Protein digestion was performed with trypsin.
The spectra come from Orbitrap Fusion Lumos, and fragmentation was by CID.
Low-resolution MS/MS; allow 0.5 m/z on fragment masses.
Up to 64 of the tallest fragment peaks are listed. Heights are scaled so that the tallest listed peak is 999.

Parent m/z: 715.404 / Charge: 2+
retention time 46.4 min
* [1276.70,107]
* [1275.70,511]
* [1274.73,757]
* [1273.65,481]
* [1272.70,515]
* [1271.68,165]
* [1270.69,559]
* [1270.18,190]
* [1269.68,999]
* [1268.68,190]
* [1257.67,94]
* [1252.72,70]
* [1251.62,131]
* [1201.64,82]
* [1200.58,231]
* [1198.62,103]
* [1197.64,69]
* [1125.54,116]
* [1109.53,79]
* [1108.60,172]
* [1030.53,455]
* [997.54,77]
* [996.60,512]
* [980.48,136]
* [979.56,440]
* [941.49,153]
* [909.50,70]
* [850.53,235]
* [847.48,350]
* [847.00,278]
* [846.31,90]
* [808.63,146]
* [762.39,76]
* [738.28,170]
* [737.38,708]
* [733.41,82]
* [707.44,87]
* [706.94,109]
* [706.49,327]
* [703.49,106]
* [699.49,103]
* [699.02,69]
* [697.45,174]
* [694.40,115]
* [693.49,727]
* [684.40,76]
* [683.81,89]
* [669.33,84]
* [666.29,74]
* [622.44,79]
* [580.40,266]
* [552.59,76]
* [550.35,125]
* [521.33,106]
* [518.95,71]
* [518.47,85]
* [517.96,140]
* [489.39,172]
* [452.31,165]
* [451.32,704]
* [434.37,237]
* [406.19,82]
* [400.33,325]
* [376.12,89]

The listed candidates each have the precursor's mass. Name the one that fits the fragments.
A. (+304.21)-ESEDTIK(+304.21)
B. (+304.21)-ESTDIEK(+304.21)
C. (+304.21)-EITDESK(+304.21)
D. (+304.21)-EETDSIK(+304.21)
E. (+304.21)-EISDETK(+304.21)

(+304.21)-ESTDIEK(+304.21), option B. b and y ions matched in the spectrum: 6 for A, 12 for B, 4 for C, 4 for D and 5 for E.

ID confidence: 99%
Fragment annotation: 434.37 (b1 or y1-NH3), 451.32 (y1), 452.31 (y1 M+1), 521.33 (b2), 580.40 (y2), 622.44 (b3), 693.49 (y3), 694.40 (y3 M+1), 706.49 (precursor-H2O^2+), 737.38 (b4), 738.28 (b4 M+1), 808.63 (y4), 850.53 (b5), 909.50 (y5), 979.56 (b6), 980.48 (b6 M+1), 996.60 (y6), 997.54 (y6 M+1)